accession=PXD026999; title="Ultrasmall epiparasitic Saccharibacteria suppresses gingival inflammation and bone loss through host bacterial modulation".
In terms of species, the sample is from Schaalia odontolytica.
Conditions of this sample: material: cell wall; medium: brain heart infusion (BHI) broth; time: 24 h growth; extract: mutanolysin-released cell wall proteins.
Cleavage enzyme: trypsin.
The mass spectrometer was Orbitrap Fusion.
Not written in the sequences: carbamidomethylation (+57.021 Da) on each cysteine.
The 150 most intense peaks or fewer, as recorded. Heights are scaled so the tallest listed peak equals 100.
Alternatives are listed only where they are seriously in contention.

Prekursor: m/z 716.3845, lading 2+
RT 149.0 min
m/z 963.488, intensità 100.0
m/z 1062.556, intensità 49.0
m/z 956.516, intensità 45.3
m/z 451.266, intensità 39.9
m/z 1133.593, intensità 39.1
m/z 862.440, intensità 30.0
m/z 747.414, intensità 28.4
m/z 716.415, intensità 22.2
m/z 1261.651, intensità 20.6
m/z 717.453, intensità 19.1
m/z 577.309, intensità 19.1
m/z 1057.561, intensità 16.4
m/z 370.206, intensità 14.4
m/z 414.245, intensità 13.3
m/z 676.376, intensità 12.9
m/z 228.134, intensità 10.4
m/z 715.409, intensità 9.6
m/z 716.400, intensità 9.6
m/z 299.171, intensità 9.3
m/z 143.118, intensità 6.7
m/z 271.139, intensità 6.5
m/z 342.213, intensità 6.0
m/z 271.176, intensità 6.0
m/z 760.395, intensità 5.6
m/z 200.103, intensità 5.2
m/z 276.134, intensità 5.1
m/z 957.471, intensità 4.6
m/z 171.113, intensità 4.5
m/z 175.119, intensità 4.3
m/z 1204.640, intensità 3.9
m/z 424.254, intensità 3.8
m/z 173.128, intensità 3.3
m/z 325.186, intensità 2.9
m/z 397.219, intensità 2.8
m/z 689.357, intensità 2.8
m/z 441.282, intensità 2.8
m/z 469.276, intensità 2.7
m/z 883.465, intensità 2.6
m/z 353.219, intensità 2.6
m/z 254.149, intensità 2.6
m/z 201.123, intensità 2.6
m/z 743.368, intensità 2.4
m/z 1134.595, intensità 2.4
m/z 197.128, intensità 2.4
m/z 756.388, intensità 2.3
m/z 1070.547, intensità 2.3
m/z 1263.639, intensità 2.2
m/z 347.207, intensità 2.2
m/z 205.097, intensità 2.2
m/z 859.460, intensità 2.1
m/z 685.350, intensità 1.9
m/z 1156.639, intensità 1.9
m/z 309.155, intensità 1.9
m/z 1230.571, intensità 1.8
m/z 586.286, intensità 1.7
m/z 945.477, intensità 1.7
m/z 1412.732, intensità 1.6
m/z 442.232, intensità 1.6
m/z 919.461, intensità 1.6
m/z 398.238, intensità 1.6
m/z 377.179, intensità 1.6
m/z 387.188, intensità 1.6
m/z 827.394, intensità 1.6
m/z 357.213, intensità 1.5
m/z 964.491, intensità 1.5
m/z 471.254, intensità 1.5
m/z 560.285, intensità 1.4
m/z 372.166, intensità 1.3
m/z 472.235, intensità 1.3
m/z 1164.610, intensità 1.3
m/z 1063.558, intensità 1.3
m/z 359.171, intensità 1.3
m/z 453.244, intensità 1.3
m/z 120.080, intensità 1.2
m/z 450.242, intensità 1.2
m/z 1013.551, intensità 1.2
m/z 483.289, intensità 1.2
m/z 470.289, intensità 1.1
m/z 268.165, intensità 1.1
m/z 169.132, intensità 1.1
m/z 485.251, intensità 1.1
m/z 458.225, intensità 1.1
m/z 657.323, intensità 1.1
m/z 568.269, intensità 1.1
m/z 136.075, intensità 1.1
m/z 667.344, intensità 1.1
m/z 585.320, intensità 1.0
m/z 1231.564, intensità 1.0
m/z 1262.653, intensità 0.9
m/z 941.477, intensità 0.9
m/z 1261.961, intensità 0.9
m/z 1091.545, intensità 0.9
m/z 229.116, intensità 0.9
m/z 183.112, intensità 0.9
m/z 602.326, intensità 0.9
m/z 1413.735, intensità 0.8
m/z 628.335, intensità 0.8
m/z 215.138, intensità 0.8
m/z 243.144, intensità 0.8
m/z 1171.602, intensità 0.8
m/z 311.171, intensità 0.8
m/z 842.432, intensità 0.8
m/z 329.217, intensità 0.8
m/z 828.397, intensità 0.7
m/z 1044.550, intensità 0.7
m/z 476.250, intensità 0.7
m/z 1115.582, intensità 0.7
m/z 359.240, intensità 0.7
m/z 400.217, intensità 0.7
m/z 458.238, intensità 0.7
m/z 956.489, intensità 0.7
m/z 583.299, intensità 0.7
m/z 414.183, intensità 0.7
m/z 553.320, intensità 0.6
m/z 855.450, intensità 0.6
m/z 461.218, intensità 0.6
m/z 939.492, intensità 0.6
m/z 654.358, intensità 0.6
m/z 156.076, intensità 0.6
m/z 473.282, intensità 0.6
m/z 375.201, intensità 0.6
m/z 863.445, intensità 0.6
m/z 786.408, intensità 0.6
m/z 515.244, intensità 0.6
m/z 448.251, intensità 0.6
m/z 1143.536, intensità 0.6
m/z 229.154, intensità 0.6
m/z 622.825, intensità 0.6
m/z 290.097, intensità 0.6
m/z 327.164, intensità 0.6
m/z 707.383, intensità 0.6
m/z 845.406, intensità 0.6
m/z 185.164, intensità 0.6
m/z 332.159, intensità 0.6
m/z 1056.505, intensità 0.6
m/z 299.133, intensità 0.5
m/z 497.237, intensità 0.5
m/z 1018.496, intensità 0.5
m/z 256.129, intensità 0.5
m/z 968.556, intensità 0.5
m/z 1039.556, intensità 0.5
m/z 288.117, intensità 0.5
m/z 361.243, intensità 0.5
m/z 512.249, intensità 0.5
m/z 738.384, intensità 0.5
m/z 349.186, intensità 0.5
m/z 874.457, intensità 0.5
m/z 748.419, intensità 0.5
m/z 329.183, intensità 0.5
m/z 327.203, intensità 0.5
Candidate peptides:
- AVGAAVTDAVYPAAR	0.99
Modifications: none
Molecular formula: C63H102N18O20
Mass error: +1.9 ppm
Matched intensity: 65%
Bond coverage: 12 of 14
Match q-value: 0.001
Neutral mass: 1430.754 Da
Stretches of unproven order: A1-V2
Identified fragments: 136.075 imm. Y, 143.118 a2+, 171.113 b2+, 173.128 int(VT-CO), 175.119 y1+, 183.112 int(VT-H2O), 200.103 int(GAA), 201.123 int(VT), 228.134 b3+, 271.176 a4+, 288.117 int(TDA), 299.171 b4+, 332.159 int(YPA), 342.213 a5+, 370.206 b5+, 387.188 int(AVTD), 397.219 y4-NH3+, 414.245 y4+, 441.282 a6+, 451.266 b6-H2O+, 469.276 b6+, 560.285 y5-NH3+, 577.309 y5+, 667.344 b8-H2O+, 676.376 y6+, 685.350 b8+, 707.383 p-H2O++, 738.384 b9-H2O+, 747.414 y7+, 748.419 y7+ 13C, 756.388 b9+, 845.406 y8-NH3+, 855.450 b10+, 862.440 y8+, 863.445 y8+ 13C, 945.477 y9-H2O+, 963.488 y9+, 964.491 y9+ 13C, 1044.550 y10-H2O+, 1062.556 y10+, 1063.558 y10+ 13C, 1115.582 b12+, 1133.593 y11+, 1134.595 y11+ 13C, 1204.640 y12+, 1261.651 y13+, 1262.653 y13+ 13C